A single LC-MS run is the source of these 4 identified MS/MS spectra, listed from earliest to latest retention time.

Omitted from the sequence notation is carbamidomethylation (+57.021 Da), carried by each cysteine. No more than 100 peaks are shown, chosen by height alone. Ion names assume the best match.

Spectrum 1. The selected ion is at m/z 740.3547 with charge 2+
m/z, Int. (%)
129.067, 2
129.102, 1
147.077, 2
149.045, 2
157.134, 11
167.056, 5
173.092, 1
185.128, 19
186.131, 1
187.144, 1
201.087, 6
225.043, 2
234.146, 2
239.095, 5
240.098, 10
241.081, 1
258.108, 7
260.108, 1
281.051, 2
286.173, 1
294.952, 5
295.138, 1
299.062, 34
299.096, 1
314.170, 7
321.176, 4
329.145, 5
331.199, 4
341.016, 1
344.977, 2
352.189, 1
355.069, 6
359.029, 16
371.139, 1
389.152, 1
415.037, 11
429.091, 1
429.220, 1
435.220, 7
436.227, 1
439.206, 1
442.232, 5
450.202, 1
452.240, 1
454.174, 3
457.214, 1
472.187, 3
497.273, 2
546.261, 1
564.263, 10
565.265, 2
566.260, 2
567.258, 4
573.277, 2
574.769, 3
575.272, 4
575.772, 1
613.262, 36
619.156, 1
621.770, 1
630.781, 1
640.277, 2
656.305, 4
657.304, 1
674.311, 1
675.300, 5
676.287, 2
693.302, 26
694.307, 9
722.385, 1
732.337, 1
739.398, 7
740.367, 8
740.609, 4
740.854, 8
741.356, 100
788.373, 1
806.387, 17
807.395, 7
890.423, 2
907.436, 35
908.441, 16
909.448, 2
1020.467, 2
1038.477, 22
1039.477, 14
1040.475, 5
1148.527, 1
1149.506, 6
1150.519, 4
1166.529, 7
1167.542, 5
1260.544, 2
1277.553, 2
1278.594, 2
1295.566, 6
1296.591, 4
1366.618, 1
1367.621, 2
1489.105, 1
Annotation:
| m/z | ion |
|---|---|
| 234.146 | y2+ +SK |
| 321.176 | y3+ +S |
| 435.220 | y4+ +N |
| 564.263 | y5+ +E |
| 693.302 | y6+ +E |
| 806.387 | y7+ +I |
| 907.436 | y8+ +T |
| 1038.477 | y9+ +M |
| 1166.529 | y10+ +Q |
| 1295.566 | y11+ +E |
| 1366.618 | y12+ +A |
| 185.128 | b2+ +LA |
| 314.170 | b3+ +E |
| 442.232 | b4+ +Q |
| 573.277 | b5+ +M |
| 674.311 | b6+ +T |
| 129.102 | y1-H2O+ |
| 675.300 | y6-H2O+ |
| 676.287 | y6-NH3+ |
| 788.373 | y7-H2O+ |
| 890.423 | y8-NH3+ |
| 1020.467 | y9-H2O+ |
| 1148.527 | y10-H2O+ |
| 1149.506 | y10-NH3+ |
| 574.769 | y10-H2O++ |
| 1277.553 | y11-H2O+ |
| 656.305 | b6-H2O+ |
| 157.134 | a2+ |
| 286.173 | a3+ |
| 173.092 | internal AE-CO |
| 201.087 | internal AE |
| 240.098 | internal EQ-H2O |
| 258.108 | internal EQ |
| 260.108 | internal QM |
| 329.145 | internal AEQ |
| 186.131 | b2+ iso1 |
| 436.227 | y4+ iso1 |
| 565.265 | y5+ iso1 |
| 575.272 | y10-H2O++ iso1 |
| 575.772 | y10-H2O++ iso2 |
| 657.304 | b6-H2O+ iso1 |
| 694.307 | y6+ iso1 |
| 807.395 | y7+ iso1 |
| 908.441 | y8+ iso1 |
| 909.448 | y8+ iso2 |
| 1039.477 | y9+ iso1 |
| 1040.475 | y9+ iso2 |
| 1150.519 | y10-NH3+ iso1 |
| 1167.542 | y10+ iso1 |
| 1367.621 | y12+ iso1 |
Putative IDs: {"LAEQMTIEENSSK": "99%"}
Modifications: none
Formula: C60H102N16O25S
Bonds covered: 11 of 12

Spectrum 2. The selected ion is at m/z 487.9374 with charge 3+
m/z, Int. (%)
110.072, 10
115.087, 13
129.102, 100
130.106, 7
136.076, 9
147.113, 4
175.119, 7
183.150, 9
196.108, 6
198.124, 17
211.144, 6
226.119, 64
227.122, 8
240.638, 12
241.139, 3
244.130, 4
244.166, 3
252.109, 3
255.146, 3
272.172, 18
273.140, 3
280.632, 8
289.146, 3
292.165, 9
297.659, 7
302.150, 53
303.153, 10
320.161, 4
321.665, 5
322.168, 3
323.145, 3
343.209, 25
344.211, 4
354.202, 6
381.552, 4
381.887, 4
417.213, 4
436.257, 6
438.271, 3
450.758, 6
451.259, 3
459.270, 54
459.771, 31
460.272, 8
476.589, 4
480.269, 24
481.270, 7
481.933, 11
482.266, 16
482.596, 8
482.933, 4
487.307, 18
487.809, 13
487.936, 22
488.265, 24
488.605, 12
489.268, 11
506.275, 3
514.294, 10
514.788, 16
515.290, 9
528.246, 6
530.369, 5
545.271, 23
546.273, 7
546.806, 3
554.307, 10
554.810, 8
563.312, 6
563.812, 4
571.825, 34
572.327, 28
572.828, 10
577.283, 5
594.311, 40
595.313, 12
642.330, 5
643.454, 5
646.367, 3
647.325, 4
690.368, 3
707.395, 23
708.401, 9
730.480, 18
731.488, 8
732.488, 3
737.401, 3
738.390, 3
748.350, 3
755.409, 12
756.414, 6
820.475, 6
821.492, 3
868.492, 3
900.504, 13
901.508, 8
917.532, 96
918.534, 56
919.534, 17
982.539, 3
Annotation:
| m/z | ion |
|---|---|
| 175.119 | y1+ +R |
| 272.172 | y2+ +P |
| 343.209 | y3+ +A |
| 480.269 | y4+ +H |
| 240.638 | y4++ |
| 594.311 | y5+ +N |
| 297.659 | y5++ |
| 707.395 | y6+ +I |
| 354.202 | y6++ |
| 820.475 | y7+ +L |
| 917.532 | y8+ +P |
| 459.270 | y8++ |
| 571.825 | y10++ +PQ |
| 381.552 | y10+++ |
| 320.161 | b2+ +(carb)-YL |
| 417.213 | b3+ +P |
| 545.271 | b4+ +Q |
| 642.330 | b5+ +P |
| 755.409 | b6+ +L |
| 868.492 | b7+ +I |
| 982.539 | b8+ +N |
| 255.146 | y2-NH3+ |
| 577.283 | y5-NH3+ |
| 289.146 | y5-NH3++ |
| 690.368 | y6-NH3+ |
| 900.504 | y8-NH3+ |
| 450.758 | y8-NH3++ |
| 514.788 | y9-NH3++ |
| 563.312 | y10-NH3++ |
| 302.150 | b2-H2O+ |
| 528.246 | b4-NH3+ |
| 737.401 | b6-H2O+ |
| 738.390 | b6-NH3+ |
| 292.165 | a2+ |
| 481.933 | parent-H2O+++ |
| 482.266 | parent-NH3+++ |
| 487.936 | parent+++ |
| 183.150 | internal LP-CO |
| 198.124 | internal PQ-CO |
| 211.144 | internal LP |
| 226.119 | internal PQ |
| 252.109 | internal NH |
| 323.145 | internal NHA |
| 436.257 | internal LPQP |
| 438.271 | internal PLIN |
| 646.367 | internal PLINHA |
| 110.072 | imm H |
| 136.076 | imm Y |
| 227.122 | internal PQ iso1 |
| 241.139 | y4++ iso1 |
| 303.153 | b2-H2O+ iso1 |
| 344.211 | y3+ iso1 |
| 381.887 | y10+++ iso1 |
| 451.259 | y8-NH3++ iso1 |
| 459.771 | y8++ iso1 |
| 460.272 | y8++ iso2 |
| 481.270 | y4+ iso1 |
| 482.596 | parent-NH3+++ iso1 |
| 482.933 | parent-NH3+++ iso2 |
| 515.290 | y9-NH3++ iso1 |
| 546.273 | b4+ iso1 |
| 563.812 | y10-NH3++ iso1 |
| 572.327 | y10++ iso1 |
| 572.828 | y10++ iso2 |
| 595.313 | y5+ iso1 |
| 708.401 | y6+ iso1 |
| 756.414 | b6+ iso1 |
| 901.508 | y8-NH3+ iso1 |
| 918.534 | y8+ iso1 |
| 919.534 | y8+ iso2 |
Putative IDs: {"(carb)-YLPQPLINHAPR": "99%"}
Modifications: carbamylation on the N-terminus
Formula: C67H104N20O17
Bonds covered: 10 of 11

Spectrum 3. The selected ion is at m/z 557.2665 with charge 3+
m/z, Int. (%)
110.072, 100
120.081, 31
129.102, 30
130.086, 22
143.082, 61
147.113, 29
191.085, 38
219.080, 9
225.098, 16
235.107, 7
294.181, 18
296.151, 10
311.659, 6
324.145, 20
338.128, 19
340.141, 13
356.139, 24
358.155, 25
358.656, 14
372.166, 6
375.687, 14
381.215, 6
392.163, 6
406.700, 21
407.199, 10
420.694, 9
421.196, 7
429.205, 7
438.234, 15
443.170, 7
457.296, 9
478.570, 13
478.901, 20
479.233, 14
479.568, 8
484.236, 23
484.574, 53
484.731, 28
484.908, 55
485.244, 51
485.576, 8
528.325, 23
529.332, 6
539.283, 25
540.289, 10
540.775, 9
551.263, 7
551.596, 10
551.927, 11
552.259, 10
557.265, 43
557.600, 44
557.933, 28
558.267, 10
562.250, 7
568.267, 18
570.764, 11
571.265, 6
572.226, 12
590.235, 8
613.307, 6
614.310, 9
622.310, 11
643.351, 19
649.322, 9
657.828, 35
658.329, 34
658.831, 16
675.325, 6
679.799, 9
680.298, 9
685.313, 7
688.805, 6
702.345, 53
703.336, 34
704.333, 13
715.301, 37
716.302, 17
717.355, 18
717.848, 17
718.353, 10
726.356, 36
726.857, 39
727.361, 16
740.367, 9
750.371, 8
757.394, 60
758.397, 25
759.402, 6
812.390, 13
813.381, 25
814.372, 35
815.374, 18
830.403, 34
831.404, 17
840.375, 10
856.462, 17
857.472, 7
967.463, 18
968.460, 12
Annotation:
| m/z | ion |
|---|---|
| 147.113 | y1+ +K |
| 294.181 | y2+ +F |
| 381.215 | y3+ +S |
| 438.234 | y4+ +G |
| 539.283 | y5+ +T |
| 702.345 | y6+ +Y |
| 830.403 | y7+ +Q |
| 967.463 | y8+ +H |
| 484.236 | y8++ |
| 540.775 | y9++ +L |
| 614.310 | y10++ +F |
| 657.828 | y11++ +S |
| 726.356 | y12++ +H |
| 484.574 | y12+++ |
| 219.080 | b2+ +SM |
| 356.139 | b3+ +H |
| 443.170 | b4+ +S |
| 590.235 | b5+ +F |
| 840.375 | b7+ +LH |
| 420.694 | b7++ |
| 688.805 | b12++ |
| 129.102 | y1-H2O+ |
| 130.086 | y1-NH3+ |
| 812.390 | y7-H2O+ |
| 813.381 | y7-NH3+ |
| 406.700 | y7-H2O++ |
| 717.355 | y12-H2O++ |
| 338.128 | b3-H2O+ |
| 572.226 | b5-H2O+ |
| 685.313 | b6-H2O+ |
| 679.799 | b12-H2O++ |
| 680.298 | b12-NH3++ |
| 191.085 | a2+ |
| 551.263 | parent-H2O+++ |
| 557.265 | parent+++ |
| 225.098 | internal HS |
| 235.107 | internal SF |
| 372.166 | internal HSF |
| 110.072 | imm H |
| 120.081 | imm F |
| 407.199 | y7-H2O++ iso1 |
| 421.196 | b7++ iso1 |
| 484.908 | y12+++ iso1 |
| 485.244 | y12+++ iso2 |
| 485.576 | y12+++ iso3 |
| 540.289 | y5+ iso1 |
| 551.596 | parent-H2O+++ iso1 |
| 551.927 | parent-H2O+++ iso2 |
| 552.259 | parent-H2O+++ iso3 |
| 557.600 | parent+++ iso1 |
| 557.933 | parent+++ iso2 |
| 558.267 | parent+++ iso3 |
| 658.329 | y11++ iso1 |
| 658.831 | y11++ iso2 |
| 726.857 | y12++ iso1 |
| 727.361 | y12++ iso2 |
| 831.404 | y7+ iso1 |
| 968.460 | y8+ iso1 |
Putative IDs: {"SMHSFLHQYTGSFK": "99%"}
Modifications: none
Formula: C76H108N20O21S
Bonds covered: 12 of 13

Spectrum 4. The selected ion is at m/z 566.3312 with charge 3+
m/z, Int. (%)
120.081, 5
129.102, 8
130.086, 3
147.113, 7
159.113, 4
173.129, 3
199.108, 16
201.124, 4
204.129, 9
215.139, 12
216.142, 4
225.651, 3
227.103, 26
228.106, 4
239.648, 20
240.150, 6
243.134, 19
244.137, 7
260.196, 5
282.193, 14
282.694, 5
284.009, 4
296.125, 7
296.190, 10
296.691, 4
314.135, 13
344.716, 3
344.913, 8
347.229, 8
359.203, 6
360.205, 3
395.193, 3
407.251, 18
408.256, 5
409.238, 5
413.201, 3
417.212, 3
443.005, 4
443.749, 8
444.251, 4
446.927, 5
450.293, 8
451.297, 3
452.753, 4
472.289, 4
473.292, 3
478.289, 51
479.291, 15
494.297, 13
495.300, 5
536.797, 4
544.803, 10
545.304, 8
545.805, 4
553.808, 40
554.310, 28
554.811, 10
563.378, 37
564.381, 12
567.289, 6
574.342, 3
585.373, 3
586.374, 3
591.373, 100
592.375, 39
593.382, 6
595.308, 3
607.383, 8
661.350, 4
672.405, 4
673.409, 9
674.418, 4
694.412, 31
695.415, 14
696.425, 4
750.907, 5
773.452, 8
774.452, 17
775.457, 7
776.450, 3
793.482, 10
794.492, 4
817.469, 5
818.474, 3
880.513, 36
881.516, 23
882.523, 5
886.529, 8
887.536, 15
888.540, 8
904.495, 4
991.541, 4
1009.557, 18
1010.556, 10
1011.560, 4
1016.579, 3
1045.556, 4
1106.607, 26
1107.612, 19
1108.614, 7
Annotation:
| m/z | ion |
|---|---|
| 147.113 | y1+ +K |
| 260.196 | y2+ +L |
| 347.229 | y3+ +S |
| 494.297 | y4+ +F |
| 607.383 | y5+ +I |
| 694.412 | y6+ +S |
| 793.482 | y7+ +V |
| 880.513 | y8+ +S |
| 1009.557 | y9+ +E |
| 1106.607 | y10+ +P |
| 553.808 | y10++ |
| 407.251 | b3+ +RIH |
| 204.129 | b3++ |
| 478.289 | b4+ +A |
| 239.648 | b4++ |
| 591.373 | b5+ +L |
| 296.190 | b5++ |
| 344.716 | b6++ +P |
| 817.469 | b7+ +E |
| 409.238 | b7++ |
| 904.495 | b8+ +S |
| 452.753 | b8++ |
| 129.102 | y1-H2O+ |
| 130.086 | y1-NH3+ |
| 776.450 | y7-NH3+ |
| 991.541 | y9-H2O+ |
| 544.803 | y10-H2O++ |
| 574.342 | b5-NH3+ |
| 443.749 | b8-H2O++ |
| 536.797 | b10-H2O++ |
| 450.293 | a4+ |
| 563.378 | a5+ |
| 173.129 | internal SI-CO |
| 199.108 | internal PE-CO |
| 201.124 | internal SI |
| 227.103 | internal PE |
| 296.125 | internal PES-H2O |
| 314.135 | internal PES |
| 413.201 | internal PESV |
| 120.081 | imm F |
| 228.106 | internal PE iso1 |
| 240.150 | b4++ iso1 |
| 296.691 | b5++ iso1 |
| 408.256 | b3+ iso1 |
| 444.251 | b8-H2O++ iso1 |
| 451.297 | a4+ iso1 |
| 479.291 | b4+ iso1 |
| 495.300 | y4+ iso1 |
| 545.304 | y10-H2O++ iso1 |
| 545.805 | y10-H2O++ iso2 |
| 554.310 | y10++ iso1 |
| 554.811 | y10++ iso2 |
| 564.381 | a5+ iso1 |
| 592.375 | b5+ iso1 |
| 593.382 | b5+ iso2 |
| 695.415 | y6+ iso1 |
| 696.425 | y6+ iso2 |
| 794.492 | y7+ iso1 |
| 818.474 | b7+ iso1 |
| 881.516 | y8+ iso1 |
| 882.523 | y8+ iso2 |
| 1010.556 | y9+ iso1 |
| 1011.560 | y9+ iso2 |
| 1107.612 | y10+ iso1 |
| 1108.614 | y10+ iso2 |
Putative IDs: {"RIHALPESVSIFSLK": "99%"}
Modifications: none
Formula: C78H129N21O21
Bonds covered: 12 of 14

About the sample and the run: The sample comes from Homo sapiens. Fragmentation was carried out by HCD.